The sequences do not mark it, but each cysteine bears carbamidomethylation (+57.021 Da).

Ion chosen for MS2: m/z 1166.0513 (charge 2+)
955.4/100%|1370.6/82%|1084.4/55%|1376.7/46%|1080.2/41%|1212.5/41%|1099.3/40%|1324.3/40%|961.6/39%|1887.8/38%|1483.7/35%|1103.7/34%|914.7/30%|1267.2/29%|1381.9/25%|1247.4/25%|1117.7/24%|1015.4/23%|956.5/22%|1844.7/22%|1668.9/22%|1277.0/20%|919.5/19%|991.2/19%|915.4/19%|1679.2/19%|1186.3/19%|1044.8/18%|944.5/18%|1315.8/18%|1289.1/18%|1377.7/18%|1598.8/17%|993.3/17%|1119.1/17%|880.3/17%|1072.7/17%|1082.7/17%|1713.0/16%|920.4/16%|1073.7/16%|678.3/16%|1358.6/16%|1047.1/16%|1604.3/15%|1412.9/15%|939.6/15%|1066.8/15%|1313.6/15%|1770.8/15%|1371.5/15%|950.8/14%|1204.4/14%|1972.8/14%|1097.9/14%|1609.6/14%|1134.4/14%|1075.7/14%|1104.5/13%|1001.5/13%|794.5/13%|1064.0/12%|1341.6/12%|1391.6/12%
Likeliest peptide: GDMFLVANLGTKEPCHSSDPR, probability 0.90
PTMs: only the fixed ones | Elemental formula: C98H155N29O33S2 | Monoisotopic mass: 2330.0784 Da | Intensity explained: 40% | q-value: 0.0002 | Protein's organism: Homo sapiens | Neutral mass: 2330.088 Da | Order not shown by the fragments: G1-D2, M3-V6, A7-N8, P14-H16, S17-R21
Fragment annotation:
944.5,b9-NH3
955.4,y8
956.5,y8 iso1
961.6,b9
1001.5,b10-NH3
1080.2,y19++
1084.4,y9
1212.5,y10
1313.6,y11
1358.6,b13-H2O
1370.6,y12
1371.5,y12 iso1
1376.7,b13
1377.7,b13 iso1
1483.7,y13
1668.9,y15
1770.8,b16

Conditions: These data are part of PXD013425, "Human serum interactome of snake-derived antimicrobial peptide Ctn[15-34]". The sample was obtained from Homo sapiens. The proteins had been digested by trypsin. Fragmentation: CID; instrument: LTQ Orbitrap Velos. Fragment m/z values are accurate only to about 0.5.